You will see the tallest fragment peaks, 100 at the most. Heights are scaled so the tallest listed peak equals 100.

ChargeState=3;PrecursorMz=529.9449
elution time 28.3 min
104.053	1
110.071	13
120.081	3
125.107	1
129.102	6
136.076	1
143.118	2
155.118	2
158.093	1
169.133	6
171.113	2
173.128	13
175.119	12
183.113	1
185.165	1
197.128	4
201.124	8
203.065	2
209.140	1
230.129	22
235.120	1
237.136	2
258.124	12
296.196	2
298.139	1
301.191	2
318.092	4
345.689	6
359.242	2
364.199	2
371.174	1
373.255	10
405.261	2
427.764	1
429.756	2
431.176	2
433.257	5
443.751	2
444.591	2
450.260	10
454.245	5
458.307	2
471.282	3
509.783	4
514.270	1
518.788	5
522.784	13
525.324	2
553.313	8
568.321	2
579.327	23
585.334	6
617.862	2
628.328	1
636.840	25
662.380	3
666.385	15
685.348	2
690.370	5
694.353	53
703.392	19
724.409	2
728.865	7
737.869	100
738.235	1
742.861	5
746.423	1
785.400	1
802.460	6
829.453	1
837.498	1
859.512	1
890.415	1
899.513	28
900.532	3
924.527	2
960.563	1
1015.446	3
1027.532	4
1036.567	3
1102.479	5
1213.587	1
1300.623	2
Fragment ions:
| m/z | ion |
|---|---|
| 175.119 | y1+ +R |
| 373.255 | y3+ +VV |
| 585.334 | y5+ +PD |
| 427.764 | y7++ +LR |
| 471.282 | y8++ +S |
| 522.784 | y9++ +C |
| 579.327 | y10++ +L |
| 636.840 | y11++ +D |
| 694.353 | y12++ +D |
| 737.869 | y13++ +S |
| 201.124 | b2+ +LS |
| 431.176 | b4+ +DD |
| 158.093 | y1-NH3+ |
| 724.409 | y6-NH3+ |
| 837.498 | y7-NH3+ |
| 924.527 | y8-NH3+ |
| 1027.532 | y9-NH3+ |
| 514.270 | y9-NH3++ |
| 628.328 | y11-NH3++ |
| 685.348 | y12-H2O++ |
| 728.865 | y13-H2O++ |
| 183.113 | b2-H2O+ |
| 298.139 | b3-H2O+ |
| 173.128 | a2+ |
| 203.065 | internal-SD |
| 318.092 | internal-SDD |
Best hit: LSDDLCSLRPDVVR (99%)
Modifications: none | Molecular formula: C66H114N20O23S | Calculated monoisotopic mass: 1586.8086 Da | Matched intensity: 54% | Cleavages seen: 10 of 13 | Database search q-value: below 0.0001 | Source protein: Ribonuclease R (rnr, B2UQL2) | Species: Akkermansia muciniphila

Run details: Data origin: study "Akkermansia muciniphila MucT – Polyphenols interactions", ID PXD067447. Sample organism: Akkermansia muciniphila ATCC BAA-835. Sample conditions: strain: MucT (ATCC BAA-835); material: cells; medium: basal medium; treatment: vehicle control; time: 21 h. enzyme=trypsin. Acquired on Orbitrap Exploris 480 with HCD.